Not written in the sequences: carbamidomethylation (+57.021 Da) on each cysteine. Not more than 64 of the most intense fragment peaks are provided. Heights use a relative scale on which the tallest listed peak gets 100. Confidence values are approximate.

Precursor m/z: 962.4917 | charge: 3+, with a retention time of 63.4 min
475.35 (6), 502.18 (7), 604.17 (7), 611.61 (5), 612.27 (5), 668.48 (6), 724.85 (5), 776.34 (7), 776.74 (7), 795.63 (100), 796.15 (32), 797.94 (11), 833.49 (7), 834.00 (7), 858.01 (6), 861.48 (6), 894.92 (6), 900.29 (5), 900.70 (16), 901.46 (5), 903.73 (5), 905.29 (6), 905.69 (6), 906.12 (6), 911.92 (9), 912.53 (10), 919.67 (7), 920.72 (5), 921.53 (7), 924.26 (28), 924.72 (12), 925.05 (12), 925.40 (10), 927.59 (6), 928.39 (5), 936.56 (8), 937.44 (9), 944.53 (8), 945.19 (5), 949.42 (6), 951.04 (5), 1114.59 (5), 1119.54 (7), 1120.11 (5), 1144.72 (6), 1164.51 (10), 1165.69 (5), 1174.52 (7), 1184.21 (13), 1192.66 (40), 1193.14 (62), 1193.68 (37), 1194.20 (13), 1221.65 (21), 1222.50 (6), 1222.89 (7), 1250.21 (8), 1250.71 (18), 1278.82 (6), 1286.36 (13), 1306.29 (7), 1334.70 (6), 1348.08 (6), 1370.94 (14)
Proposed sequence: DAEADPSSALRPVEIIGTVSCIEKAEK, fairly high, 90%
Elemental formula: C122H205N33O45S; Calculated mass: 2884.4488 Da; Error: +1.5 ppm; Cleavages seen: 9 of 26; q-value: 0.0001; Stretches of unproven order: E3-A4, P6-I15, V19-E23, K24-K27
Peak annotations:
475.35	y4
502.18	b5
776.34	b15^2
795.63	y22^3
861.48	b17^2
900.70	y25^3
911.92	b18^2
924.26	y26^3
1164.51	y10
1165.69	y10 isotope
1193.14	y22^2
1221.65	y11
1222.50	y11 isotope
1250.21	y23^2
1334.70	y12

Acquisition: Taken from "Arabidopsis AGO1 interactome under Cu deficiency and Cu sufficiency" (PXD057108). Sample species: Arabidopsis thaliana. Conditions of this sample: strain: Col-0; material: seedlings; time: 12 days growth; extract: Strep-Tactin affinity purification of TST-AGO1 complexes. The peptides come from proteins digested with trypsin. Recorded with CID fragmentation (instrument: Orbitrap Fusion). Fragment m/z values are accurate only to about 0.5.